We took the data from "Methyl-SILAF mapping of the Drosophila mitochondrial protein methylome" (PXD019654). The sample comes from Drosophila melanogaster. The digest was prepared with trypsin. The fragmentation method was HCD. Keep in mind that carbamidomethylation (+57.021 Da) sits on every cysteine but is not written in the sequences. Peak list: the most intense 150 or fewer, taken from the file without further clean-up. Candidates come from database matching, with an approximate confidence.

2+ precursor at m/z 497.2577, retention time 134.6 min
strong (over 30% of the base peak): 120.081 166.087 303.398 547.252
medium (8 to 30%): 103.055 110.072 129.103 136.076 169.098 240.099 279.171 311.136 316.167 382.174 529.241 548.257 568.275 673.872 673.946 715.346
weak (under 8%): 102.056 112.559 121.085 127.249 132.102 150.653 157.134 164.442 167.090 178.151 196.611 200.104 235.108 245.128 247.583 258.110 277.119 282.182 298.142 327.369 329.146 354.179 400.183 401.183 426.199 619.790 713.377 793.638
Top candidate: EQAAFPAIF (99%)
Modified residues: none
Formula: C48H68N10O13
Cleavages seen: 6 of 8
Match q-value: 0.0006
From protein: Glycine cleavage system P protein (Gldc, Q9VH09)
Protein positions: 943-951
Taxon: Drosophila melanogaster
Neutral mass: 992.501 Da
Peptide ends: one end was not made by the enzyme
Residues whose order the peaks leave open: E1-Q2, P6-A7
Peak annotations: a1 102.06 | immonium F 120.08 | immonium F isotope 121.09 | y1 166.09 | y1 isotope 167.09 | int(PA) 169.10 | int(QA) 200.10 | b2-H2O 240.10 | int(FP) 245.13 | b2 258.11 | y2 279.17 | int(PAI) 282.18 | b3-H2O 311.14 | int(AFP) 316.17 | b3 329.15 | b4-H2O 382.17 | b4 400.18 | b5-H2O 529.24 | b5 547.25 | b5 isotope 548.26 | b7 715.35